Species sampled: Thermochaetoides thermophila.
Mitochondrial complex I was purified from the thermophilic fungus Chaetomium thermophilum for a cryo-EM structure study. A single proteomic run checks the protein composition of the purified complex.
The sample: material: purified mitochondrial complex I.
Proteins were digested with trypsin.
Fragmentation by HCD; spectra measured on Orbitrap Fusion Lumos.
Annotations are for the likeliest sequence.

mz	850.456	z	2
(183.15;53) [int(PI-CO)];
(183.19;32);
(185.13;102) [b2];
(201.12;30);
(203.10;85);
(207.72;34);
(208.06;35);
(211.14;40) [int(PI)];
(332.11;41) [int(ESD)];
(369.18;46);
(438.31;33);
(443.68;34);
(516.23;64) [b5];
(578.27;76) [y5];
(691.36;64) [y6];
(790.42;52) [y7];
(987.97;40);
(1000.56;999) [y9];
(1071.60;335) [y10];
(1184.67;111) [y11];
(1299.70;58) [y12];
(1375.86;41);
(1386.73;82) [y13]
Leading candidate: ALESDLAPIVIMASNR
Certainty: near certain, 99%
Other possibilities: none
Calculated mass: 1698.8975 Da
Matched intensity: 84%
Backbone bonds with an ion: 9 of 15
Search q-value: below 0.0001
Species: Chaetomium thermophilum